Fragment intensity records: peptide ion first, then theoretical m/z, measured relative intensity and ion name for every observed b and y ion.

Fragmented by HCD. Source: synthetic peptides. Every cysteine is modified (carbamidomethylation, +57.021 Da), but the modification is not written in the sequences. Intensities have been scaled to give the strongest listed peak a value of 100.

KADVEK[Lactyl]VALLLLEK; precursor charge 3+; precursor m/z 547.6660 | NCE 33
147.113	25	y1
195.123	5	y3^2+
200.139	6	b2
276.155	23	y2
315.166	12	b3
372.200	46	b6^2+
389.239	47	y3
414.235	18	b4
421.735	5	b7^2+
457.253	8	b8^2+
502.324	52	y4
543.277	35	b5
615.408	74	y5
728.492	67	y6
743.393	94	b6
799.529	100	y7
842.462	47	b7
898.597	29	y8
913.499	27	b8
1026.583	14	b9
1139.667	7	b10

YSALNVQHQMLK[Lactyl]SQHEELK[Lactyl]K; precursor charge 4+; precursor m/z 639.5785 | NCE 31
147.113	56	y1
240.138	8	y5^3+
251.103	61	b2
322.140	24	b3
347.229	32	y2
428.232	39	y6^2+
460.313	25	y3
535.777	17	y8^2+
549.267	4	b5
593.973	29	y13^3+
613.305	2	b15^3+
635.836	34	y9^2+
656.320	2	b16^3+
692.378	10	y10^2+
699.334	2	b17^3+
707.697	100	y16^3+
718.398	10	y5
743.380	12	b12^2+
745.391	47	y17^3+
757.898	6	y11^2+
769.070	62	y18^3+
798.081	70	y19^3+
821.927	5	y12^2+
850.925	3	b14^2+
855.457	28	y6
890.457	48	y13^2+
913.453	9	b8
954.486	7	y14^2+
983.516	1	y7
1004.020	33	y15^2+
1048.497	2	b17^2+
1061.042	11	y16^2+
1070.548	17	y8
1117.583	6	y17^2+
1196.618	2	y19^2+
1270.664	13	y9
1383.748	3	y10
1514.788	17	y11

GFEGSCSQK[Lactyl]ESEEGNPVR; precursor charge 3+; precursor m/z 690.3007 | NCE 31
175.119	52	y1
186.124	9	y3^2+
205.097	62	b2
243.145	3	y4^2+
274.187	3	y2
334.140	13	b3
371.240	64	y3
391.161	9	b4
444.215	1	y8^2+
478.193	4	b5
485.283	21	y4
508.736	1	y9^2+
542.305	91	y5
608.794	11	y10^2+
671.347	68	y6
672.823	7	y11^2+
800.390	40	y7
853.315	1	b8
868.381	2	y15^2+
887.422	100	y8
947.892	3	b17^2+
1016.464	51	y9
1216.580	12	y10
1344.639	1	y11

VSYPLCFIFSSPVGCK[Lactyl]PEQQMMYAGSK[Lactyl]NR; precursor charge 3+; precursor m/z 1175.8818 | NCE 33
175.119	25	y1
289.162	10	y2
447.224	4	b4
489.278	9	y3
576.310	14	y4
633.331	66	y5
704.369	59	y6
806.366	10	y13^2+
867.432	63	y7
906.424	6	y14^2+
998.472	55	y8
1129.513	47	y9
1257.571	32	y10
1385.630	20	y11
1514.673	6	y12
1611.725	100	y13
1811.841	3	y14

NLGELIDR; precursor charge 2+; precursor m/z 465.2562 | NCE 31
175.119	26	y1
228.134	18	b2
258.661	1	y4^2+
285.156	3	b3
290.146	5	y2
403.230	12	y3
408.235	1	y7^2+
414.198	2	b4
516.314	19	y4
527.282	1	b5
645.357	11	y5
702.378	100	y6
755.393	1	b7
815.462	3	y7

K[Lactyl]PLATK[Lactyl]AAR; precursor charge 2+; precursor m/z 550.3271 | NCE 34
175.119	10	y1
246.156	4	y2
309.682	2	y5^2+
317.193	7	y3
345.201	1	y6^2+
401.743	1	y7^2+
517.309	10	y4
618.357	31	y5
689.394	65	y6
802.478	100	y7
899.531	1	y8